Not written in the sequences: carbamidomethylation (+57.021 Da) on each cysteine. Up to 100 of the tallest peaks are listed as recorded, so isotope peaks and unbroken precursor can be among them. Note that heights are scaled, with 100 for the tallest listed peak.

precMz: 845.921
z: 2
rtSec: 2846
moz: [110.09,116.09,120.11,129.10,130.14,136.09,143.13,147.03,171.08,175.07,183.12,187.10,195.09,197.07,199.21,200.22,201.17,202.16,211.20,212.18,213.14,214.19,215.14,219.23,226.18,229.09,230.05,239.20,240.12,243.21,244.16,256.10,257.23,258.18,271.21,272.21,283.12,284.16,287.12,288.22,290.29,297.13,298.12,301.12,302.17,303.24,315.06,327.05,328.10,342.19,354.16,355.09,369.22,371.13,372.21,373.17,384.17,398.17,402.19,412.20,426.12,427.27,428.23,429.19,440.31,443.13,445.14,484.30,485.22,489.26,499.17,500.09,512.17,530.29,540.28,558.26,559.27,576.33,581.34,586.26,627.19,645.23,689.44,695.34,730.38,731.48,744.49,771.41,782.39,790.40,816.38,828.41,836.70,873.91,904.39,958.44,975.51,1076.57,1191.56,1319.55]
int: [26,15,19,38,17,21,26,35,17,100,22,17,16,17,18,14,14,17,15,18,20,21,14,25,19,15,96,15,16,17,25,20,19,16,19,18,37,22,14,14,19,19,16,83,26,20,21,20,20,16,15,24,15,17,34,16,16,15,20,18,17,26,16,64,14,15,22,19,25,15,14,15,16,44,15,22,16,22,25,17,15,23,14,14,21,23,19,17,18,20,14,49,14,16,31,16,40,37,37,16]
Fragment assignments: [(175.07, "y1"), (402.19, "y3"), (489.26, "y4"), (576.33, "y5"), (689.44, "y6"), (790.40, "y7"), (904.39, "y8"), (975.51, "y9"), (1076.57, "y10"), (1191.56, "y11"), (1319.55, "y12"), (731.48, "y14^2"), (230.05, "b2"), (301.12, "b3"), (372.21, "b4"), (500.09, "b5"), (558.26, "y5-H2O"), (283.12, "b3-H2O"), (354.16, "b4-H2O"), (355.09, "b4-NH3")]
Sequences that fit: {"DNAAQDTANTISSVKR": 0.99}
Formula: C67H115N23O28
Cleavages seen: 13 of 15
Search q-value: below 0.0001
Measured neutral mass: 1689.827 Da
Order not fixed by the main ion series: D1-N2, V14-K15

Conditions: Biological source: Salmonella phage SPN3US. Proteins were digested with trypsin. Source instrument: Orbitrap Fusion Lumos. Fragment m/z values are accurate only to about 0.5.